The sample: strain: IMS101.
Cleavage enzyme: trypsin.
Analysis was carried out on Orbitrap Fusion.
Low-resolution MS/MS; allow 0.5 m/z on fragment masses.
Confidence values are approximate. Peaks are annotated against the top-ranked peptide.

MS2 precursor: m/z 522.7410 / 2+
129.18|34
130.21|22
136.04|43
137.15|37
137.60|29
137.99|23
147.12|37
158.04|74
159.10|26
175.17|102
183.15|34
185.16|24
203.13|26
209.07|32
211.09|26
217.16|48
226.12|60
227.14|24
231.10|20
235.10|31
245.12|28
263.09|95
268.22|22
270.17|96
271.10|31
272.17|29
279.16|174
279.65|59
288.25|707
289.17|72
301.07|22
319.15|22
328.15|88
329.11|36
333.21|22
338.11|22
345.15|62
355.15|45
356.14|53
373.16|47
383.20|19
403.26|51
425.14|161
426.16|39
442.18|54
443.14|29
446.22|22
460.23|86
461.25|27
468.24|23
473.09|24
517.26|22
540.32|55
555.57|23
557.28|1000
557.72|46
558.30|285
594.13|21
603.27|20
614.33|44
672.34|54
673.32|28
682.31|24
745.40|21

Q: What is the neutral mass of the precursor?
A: (m/z − 1.00728) × 2 = 1043.467 Da.

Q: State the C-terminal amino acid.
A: R = arginine.

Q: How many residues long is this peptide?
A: Residue count: 9.

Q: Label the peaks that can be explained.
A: {"y1": 175.17, "y2": 288.25, "y3": 403.26, "y4": 460.23, "y5": 557.28, "y5(2+)": 279.16, "y6": 672.34, "b2": 226.12, "b3": 373.16, "y5-17": 540.32, "b2-17": 209.07, "b3-18": 355.15, "b3-17": 356.14, "a3": 345.15, "y2-18 or y5-18(2+)": 270.17, "y6-18(2+) or y6-17(2+)": 328.15, "y4 M+1": 461.25, "y6 M+1": 673.32}

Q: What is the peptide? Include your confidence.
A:
- (pyro)-QNFDPGDIR, probability 99%

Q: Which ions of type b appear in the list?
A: b2 and b3.